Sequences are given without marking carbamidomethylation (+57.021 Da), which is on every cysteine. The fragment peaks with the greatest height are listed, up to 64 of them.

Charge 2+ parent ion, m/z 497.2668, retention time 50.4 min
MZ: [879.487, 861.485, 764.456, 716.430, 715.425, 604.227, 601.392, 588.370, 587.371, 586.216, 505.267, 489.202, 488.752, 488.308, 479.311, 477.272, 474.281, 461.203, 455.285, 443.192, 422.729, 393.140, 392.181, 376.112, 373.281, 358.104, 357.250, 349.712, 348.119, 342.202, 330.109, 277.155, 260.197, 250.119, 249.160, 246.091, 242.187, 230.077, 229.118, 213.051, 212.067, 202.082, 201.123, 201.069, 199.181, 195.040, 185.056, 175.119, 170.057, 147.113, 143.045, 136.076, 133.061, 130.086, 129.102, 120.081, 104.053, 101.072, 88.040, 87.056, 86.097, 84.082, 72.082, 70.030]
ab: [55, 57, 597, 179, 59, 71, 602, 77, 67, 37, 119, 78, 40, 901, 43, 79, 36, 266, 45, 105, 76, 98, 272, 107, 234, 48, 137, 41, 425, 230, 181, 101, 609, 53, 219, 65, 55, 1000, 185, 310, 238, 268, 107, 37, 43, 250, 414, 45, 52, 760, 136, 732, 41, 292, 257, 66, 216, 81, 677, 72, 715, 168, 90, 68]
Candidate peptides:
1. DNYLDILK (0.99)
PTMs: none | Elemental formula: C45H72N10O15 | Theoretical neutral mass: 992.5179 Da | Error: +1.2 ppm | Bond coverage: 6 of 7 | Source protein: Cytosol non-specific dipeptidase (pepD, A0A6L9JLP9) | Protein's organism: Photorhabdus laumondii
Ions assigned:
230.077: b2
488.308: y4
147.113: y1
136.076: imm. Y
86.097: imm. L/I
88.040: a1
260.197: y2
601.392: y5
764.456: y6
213.051: b2-NH3
130.086: y1-NH3
392.181: internal-YLD
202.082: a2
129.102: y1-H2O
212.067: b2-H2O
373.281: y3
342.202: internal-LDI
249.160: internal-YL-CO
229.118: internal-LD
84.082: imm. K-NH3
505.267: internal-YLDI
376.112: b3-NH3
201.123: internal-LD-CO
277.155: internal-YL
393.140: b3
489.202: b4-NH3
87.056: imm. N
604.227: b5-NH3
242.187: y2-H2O
455.285: internal-LDIL
488.752: precursor-NH3^2+

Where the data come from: The biological source of the sample is Photorhabdus laumondii. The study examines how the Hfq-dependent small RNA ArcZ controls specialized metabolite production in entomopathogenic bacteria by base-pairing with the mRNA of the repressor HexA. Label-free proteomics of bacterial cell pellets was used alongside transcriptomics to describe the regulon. The protease used was trypsin. Data were collected on Q Exactive.